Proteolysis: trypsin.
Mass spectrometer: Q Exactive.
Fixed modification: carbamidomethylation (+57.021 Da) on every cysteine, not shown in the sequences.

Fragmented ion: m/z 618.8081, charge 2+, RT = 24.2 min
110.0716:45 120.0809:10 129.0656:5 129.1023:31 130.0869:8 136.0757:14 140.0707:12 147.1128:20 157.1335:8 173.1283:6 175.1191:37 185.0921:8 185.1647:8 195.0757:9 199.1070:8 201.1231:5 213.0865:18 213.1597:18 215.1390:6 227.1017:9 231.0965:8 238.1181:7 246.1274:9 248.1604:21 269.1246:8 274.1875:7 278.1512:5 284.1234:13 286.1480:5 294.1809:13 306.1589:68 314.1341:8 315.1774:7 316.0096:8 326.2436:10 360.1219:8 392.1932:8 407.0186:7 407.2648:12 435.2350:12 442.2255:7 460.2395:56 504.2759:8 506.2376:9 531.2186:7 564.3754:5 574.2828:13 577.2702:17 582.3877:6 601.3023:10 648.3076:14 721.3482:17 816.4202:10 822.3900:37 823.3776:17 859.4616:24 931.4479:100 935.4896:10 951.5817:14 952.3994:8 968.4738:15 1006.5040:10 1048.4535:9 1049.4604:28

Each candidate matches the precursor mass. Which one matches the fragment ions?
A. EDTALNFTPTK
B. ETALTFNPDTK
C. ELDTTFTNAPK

Answer: B

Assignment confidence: confident
Peak annotations: 120.0809 -> imm. F | 129.1023 -> y1-H2O | 130.0869 -> y1-NH3 | 147.1128 -> y1 | 213.0865 -> b2-H2O | 231.0965 -> b2 | 248.1604 -> y2 | 284.1234 -> b3-H2O | 314.1341 -> internal PDT | 442.2255 -> y4-H2O | 460.2395 -> y4 | 574.2828 -> y5 | 721.3482 -> y6 | 822.3900 -> y7 | 935.4896 -> y8 | 1006.5040 -> y9